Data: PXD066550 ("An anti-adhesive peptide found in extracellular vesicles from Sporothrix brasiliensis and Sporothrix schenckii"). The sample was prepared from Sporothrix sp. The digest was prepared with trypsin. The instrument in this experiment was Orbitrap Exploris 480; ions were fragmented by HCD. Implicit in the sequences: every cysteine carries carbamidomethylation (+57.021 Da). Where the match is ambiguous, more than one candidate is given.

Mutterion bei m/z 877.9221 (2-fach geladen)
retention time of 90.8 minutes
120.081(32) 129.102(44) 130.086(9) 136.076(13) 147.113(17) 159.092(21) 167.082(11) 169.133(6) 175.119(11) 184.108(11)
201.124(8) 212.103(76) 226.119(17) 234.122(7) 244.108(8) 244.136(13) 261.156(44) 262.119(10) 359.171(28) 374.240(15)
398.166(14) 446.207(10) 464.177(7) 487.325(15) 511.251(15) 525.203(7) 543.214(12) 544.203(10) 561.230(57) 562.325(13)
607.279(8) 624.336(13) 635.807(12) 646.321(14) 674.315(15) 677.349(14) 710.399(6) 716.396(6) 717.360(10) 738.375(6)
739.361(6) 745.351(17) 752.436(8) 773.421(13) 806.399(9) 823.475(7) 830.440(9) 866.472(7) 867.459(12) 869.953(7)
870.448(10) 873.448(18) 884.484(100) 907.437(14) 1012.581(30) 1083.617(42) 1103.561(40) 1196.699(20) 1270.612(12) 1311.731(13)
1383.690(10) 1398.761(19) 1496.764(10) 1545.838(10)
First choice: WGFGGFPVTEN[+0.9840]GTLGSK
Confidence: fairly high
Modifications: deamidation on N11 | Calculated mass: 1753.8312 Da | Precursor mass error: -0.9 ppm | Explained intensity: 21% | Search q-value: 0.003 | Order taken from the database: W1-G2, F3-F6, P7-V8, G12-S16
Explained peaks:
  147.113 y1
  562.325 y6
  677.349 y7
  806.399 y8
  907.437 y9
  1103.561 y11
  244.108 b2
  129.102 y1-H2O
  130.086 y1-NH3
  674.315 y14-NH3^2+
  120.081 immonium F
  159.092 immonium W